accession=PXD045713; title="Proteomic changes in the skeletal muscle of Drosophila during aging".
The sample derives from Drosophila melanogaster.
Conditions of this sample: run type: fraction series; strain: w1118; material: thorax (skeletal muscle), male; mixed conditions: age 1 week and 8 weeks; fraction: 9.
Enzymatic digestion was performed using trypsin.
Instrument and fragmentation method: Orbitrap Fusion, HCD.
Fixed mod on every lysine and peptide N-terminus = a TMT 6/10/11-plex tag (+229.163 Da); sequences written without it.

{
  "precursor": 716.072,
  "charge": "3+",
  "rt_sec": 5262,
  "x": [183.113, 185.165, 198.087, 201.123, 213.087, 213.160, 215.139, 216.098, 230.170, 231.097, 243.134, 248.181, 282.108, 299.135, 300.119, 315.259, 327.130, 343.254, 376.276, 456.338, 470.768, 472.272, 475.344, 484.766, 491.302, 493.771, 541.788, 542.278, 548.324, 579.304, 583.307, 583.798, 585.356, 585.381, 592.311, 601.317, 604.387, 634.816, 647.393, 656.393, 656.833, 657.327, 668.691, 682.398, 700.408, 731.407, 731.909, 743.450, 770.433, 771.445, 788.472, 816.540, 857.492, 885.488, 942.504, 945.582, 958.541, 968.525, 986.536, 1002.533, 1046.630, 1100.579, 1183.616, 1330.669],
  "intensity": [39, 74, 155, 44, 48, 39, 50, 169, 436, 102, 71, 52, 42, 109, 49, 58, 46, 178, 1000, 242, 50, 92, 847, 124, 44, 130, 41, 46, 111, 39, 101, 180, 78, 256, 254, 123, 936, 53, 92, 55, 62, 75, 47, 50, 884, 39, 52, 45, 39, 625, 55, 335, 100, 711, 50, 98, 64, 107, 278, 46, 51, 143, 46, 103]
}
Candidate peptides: {"LLEDANTNTEVIEVK": 0.99}
Calculated monoisotopic mass: 2145.1935 Da | Explained intensity: 77% | Backbone bonds with an ion: 13 of 14 | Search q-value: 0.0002 | From protein: DE-cadherin (shg, Q24298) | Protein positions: 532-546 | Taxon: Drosophila melanogaster | Observed mass: 2145.194 Da | Stretches of unproven order: V11-I12
Annotation: VI-CO internal 185.165; NT-H2O internal 198.087; TE-H2O internal 213.087; VI internal 213.160; LE-CO internal 215.139; NT internal 216.098; whole tag 230.170; TE internal 231.097; LE internal 243.134; a_1 315.259; b_1 343.254; y_1 376.276; b_2 456.338; y_2 475.344; b_3 585.381; y_3 604.387; b_4-H2O 682.398; b_4 700.408; a_5 743.450; b_5 771.445; y_5 816.540; a_6 857.492; b_6 885.488; y_6 945.582; a_7 958.541; b_7-H2O 968.525; b_7 986.536; y_7 1046.630; b_8 1100.579; b_9-H2O 1183.616; b_10 1330.669